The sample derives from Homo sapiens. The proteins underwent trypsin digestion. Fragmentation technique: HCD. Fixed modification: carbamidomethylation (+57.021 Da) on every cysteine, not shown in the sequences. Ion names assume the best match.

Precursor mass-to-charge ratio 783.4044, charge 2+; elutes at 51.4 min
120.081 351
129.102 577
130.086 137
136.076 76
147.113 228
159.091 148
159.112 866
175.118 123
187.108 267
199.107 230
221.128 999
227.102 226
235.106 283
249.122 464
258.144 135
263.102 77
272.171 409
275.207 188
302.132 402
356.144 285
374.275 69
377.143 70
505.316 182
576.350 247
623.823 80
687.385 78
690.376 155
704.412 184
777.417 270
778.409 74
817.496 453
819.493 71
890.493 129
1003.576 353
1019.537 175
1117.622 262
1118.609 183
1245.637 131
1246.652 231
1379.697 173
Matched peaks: 147.113 y1 | 275.207 y2 | 374.275 y3 | 505.316 y4 | 576.350 y5 | 704.412 y6 | 817.496 y7 | 1003.576 y8 | 1117.622 y9 | 1379.697 y11 | 187.108 b2 | 302.132 b3 | 129.102 y1-18 | 130.086 y1-17 | 687.385 y6-17 | 159.112 a2 | 235.106 int(DF-28) | 263.102 int(DF) | 377.143 int(DFN) | 120.081 immonium F | 159.091 immonium W
Candidates:
  SVDFNWLQAMVKK [99%]
Elemental formula: C72H112N18O19S
Share of listed intensity explained: 56%
Bond coverage: 11 of 12
From protein: Lactosylceramide alpha-2,3-sialyltransferase (ST3GAL5, Q9UNP4)
Position in protein: 268-280